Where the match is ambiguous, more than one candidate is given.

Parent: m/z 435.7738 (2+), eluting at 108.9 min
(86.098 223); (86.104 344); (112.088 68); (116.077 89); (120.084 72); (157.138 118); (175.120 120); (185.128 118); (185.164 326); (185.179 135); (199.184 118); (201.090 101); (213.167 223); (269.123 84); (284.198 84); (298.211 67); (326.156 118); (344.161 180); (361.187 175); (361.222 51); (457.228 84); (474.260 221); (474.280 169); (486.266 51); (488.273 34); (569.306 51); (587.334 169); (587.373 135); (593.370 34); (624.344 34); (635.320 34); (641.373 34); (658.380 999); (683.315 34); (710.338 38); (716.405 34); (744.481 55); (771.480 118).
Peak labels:
* 175.120 = y1 +R
* 361.187 = y3 +GE
* 474.260 = y4 +I
* 587.334 = y5 +L
* 658.380 = y6 +A
* 771.480 = y7 +I
* 213.167 = b2 +VI
* 284.198 = b3 +A
* 344.161 = y3-NH3
* 457.228 = y4-NH3
* 641.373 = y6-NH3
* 185.164 = a2
* 157.138 = int. IA-CO
* 185.128 = int. IA
* 298.211 = int. IAL
* 86.098 = L/I immonium
* 112.088 = R-NH3 immonium
Sequence: VIALIGER
Estimated probability: 0.99
PTMs: none; Calculated monoisotopic mass: 869.5335 Da; Explained intensity: 65%; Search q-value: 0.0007; Protein: Flagellum-specific ATP synthase (fliI, O07025); Taxon: Helicobacter pylori; Neutral mass: 869.533 Da

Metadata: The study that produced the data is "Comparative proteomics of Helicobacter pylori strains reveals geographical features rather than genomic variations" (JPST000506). Sample details: organism: Helicobacter pylori. Proteolysis was carried out with trypsin.